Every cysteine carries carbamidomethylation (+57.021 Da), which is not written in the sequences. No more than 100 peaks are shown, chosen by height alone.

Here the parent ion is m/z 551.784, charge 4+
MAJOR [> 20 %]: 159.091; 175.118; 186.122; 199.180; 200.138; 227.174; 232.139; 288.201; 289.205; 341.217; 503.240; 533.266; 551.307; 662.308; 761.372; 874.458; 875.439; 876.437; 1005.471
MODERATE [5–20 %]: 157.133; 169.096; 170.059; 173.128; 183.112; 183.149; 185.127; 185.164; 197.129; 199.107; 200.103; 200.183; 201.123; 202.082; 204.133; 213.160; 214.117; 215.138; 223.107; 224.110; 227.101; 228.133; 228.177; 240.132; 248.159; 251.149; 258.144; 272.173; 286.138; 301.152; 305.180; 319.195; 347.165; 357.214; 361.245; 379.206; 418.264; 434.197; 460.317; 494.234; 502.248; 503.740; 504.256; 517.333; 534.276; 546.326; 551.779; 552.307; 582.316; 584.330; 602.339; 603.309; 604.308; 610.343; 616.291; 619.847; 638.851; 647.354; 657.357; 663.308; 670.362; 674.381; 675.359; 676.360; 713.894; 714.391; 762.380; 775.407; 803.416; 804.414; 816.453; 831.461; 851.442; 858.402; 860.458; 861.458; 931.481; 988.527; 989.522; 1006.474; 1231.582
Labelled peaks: y2 +TK = 248.16, y3 +A = 319.20, y4 +V = 418.26, y5 +Q = 546.33, y6 +Q = 674.38, y7 +W = 860.46, b2 +IH = 251.15, b5 +THI = 602.34, b8 +GSG = 803.42, b10 +SD = 1005.47, b10²⁺ = 503.24, b12 +PE = 1231.58, b12²⁺ = 616.29, y4-NH3²⁺ = 201.12, y6-NH3 = 657.36, b5-H2O = 584.33, b10-H2O²⁺ = 494.23, p⁴⁺ = 551.78, Imm-W = 159.09, b10²⁺+i = 503.74, y7+i = 861.46, b10+i = 1006.47
Leading candidate: IHTHIGSGSDPEIWQQVATK
Chance of being right: 99%
Alternative assignments: none in contention
Modified residues: none; Formula: C97H150N28O31; Theoretical neutral mass: 2203.1022 Da; Backbone bonds with an ion: 11 of 19; Protein's organism: Phaeodactylum tricornutum; Neutral mass: 2203.107 Da; Stretches of unproven order: I1-H2, T3-I5, G6-G8, S9-D10, P11-E12, T19-K20

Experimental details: The sample comes from Phaeodactylum tricornutum. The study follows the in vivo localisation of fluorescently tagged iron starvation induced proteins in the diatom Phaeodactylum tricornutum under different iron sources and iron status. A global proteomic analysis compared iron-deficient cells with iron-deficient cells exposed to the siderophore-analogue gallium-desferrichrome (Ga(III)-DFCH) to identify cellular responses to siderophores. Protein cleavage by trypsin. Spectra were acquired on Q Exactive Plus.